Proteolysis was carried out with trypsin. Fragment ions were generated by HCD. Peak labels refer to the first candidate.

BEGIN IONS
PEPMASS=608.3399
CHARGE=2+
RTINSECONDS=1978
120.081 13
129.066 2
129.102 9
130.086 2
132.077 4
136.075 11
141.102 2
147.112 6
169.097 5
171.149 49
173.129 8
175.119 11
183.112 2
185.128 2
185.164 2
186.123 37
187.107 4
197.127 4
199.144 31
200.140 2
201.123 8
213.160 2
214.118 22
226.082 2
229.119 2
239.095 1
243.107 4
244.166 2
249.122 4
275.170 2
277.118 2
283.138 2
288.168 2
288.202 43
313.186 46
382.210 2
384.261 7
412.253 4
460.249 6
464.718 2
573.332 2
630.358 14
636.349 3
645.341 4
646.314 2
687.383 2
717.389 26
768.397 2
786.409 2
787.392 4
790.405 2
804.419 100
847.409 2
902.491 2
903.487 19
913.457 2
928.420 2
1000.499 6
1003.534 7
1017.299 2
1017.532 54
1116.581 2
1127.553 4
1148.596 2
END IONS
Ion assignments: y1 (175.119); y2 (288.202); y4 (460.249); y5 (573.332); y6 (630.358); y7 (717.389); y8 (804.419); y9 (903.487); y10 (1017.532); b2 (199.144); b3 (313.186); b4 (412.253); y8-H2O (786.409); y8-NH3 (787.392); y10-NH3 (1000.499); a2 (171.149); a4 (384.261); VS-H2O internal (169.097); VN-CO internal (186.123); VS internal (187.107); DL-CO internal (201.123); VN internal (214.118); DL internal (229.119)
Match: VVNVSSGLGDLR (firm)
Molecular formula: C51H90N16O18
Calculated monoisotopic mass: 1214.6619 Da
Precursor mass error: +2.8 ppm
Cleavages seen: 9 of 11
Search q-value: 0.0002
Measured neutral mass: 1214.665 Da
Order taken from the database: G9-D10